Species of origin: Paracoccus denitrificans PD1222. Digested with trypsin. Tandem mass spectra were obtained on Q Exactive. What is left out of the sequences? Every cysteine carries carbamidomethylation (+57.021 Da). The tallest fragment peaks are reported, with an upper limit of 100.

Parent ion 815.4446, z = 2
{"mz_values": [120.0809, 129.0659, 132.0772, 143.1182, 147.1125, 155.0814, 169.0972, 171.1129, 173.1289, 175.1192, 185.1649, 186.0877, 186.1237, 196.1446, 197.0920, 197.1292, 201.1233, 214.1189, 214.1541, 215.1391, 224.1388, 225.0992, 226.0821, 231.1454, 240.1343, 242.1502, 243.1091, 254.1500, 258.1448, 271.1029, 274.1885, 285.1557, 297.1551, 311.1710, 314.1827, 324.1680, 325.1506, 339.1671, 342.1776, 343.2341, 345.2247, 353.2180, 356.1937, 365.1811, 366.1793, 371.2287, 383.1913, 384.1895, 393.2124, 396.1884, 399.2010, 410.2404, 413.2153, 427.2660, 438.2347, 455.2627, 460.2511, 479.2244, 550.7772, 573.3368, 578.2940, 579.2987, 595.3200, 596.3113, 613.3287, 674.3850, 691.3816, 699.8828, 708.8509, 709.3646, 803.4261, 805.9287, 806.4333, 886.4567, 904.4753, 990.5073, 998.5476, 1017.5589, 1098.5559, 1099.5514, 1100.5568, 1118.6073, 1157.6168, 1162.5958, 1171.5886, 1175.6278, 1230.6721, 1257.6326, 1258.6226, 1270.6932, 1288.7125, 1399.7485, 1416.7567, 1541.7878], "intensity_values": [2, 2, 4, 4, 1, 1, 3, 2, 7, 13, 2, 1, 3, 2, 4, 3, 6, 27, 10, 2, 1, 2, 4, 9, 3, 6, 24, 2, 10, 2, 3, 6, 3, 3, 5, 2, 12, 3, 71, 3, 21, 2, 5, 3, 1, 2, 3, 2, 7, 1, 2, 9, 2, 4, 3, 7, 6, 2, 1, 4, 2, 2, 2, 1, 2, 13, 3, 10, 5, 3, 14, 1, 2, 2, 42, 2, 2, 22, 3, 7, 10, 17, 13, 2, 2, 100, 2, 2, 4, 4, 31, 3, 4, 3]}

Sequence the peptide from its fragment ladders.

The precursor has m/z 815.4446 and charge 2+, which gives a neutral mass of 1628.875 Da.

y series read C-terminus first; origin at water plus a proton (19.018):
y1 175.1192: +156.1014 = R
y2 274.1885: +99.0693 = V
y3 345.2247: +71.0362 = A
y4 460.2511: +115.0264 = D
y5 573.3368: +113.0857 = L/I
y6 674.3850: +101.0482 = T
y7 803.4261: +129.0411 = E
y8 904.4753: +101.0492 = T
y9 1017.5589: +113.0836 = L/I
y10 1118.6073: +101.0484 = T
y11 1175.6278: +57.0205 = G
y12 1288.7125: +113.0847 = L/I
Taking the last y ion from MH+ leaves 341.17 = residues not identified by this step

b series, N-terminal residue first, counted from a proton (1.007):
b2 214.1189: +213.1116 = maybe G + R, or N + V; order not shown
b3 342.1776: +128.0587 = Q
b4 455.2627: +113.0851 = L/I
b6 613.3287: +158.0660 = maybe A + S, or G + T; order not shown

Reading, N- to C-terminus: [gap 213.1116]QLGTLTETLDAVR (unresolved stretches are given as masses). Leu and Ile weigh the same, so both are written L.

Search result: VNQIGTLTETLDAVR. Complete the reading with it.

VN weighs 213.111, for the gap of 213.1116.
The peptide's calculated mass is 1628.873 Da.

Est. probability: 99%
Ion assignments: 175.12 y1 | 274.19 y2 | 345.22 y3 | 460.25 y4 | 573.34 y5 | 674.39 y6 | 803.43 y7 | 904.48 y8 | 1017.56 y9 | 1118.61 y10 | 1175.63 y11 | 1288.71 y12 | 214.12 b2 | 342.18 b3 | 455.26 b4 | 613.33 b6 | 393.21 y7-H2O++ | 886.46 y8-H2O | 1157.62 y11-H2O | 1270.69 y12-H2O | 1399.75 y13-NH3 | 699.88 y13-H2O++ | 197.09 b2-NH3 | 324.17 b3-H2O | 325.15 b3-NH3 | 438.23 b4-NH3 | 595.32 b6-H2O | 186.12 a2 | 314.18 a3 | 427.27 a4 | 806.43 precursor-H2O++ | 143.12 internal IG-CO | 171.11 internal IG | 197.13 internal TL-H2O | 214.15 internal QI-CO | 215.14 internal TL | 242.15 internal QI | 243.11 internal NQ | 356.19 internal NQI | 413.22 internal NQIG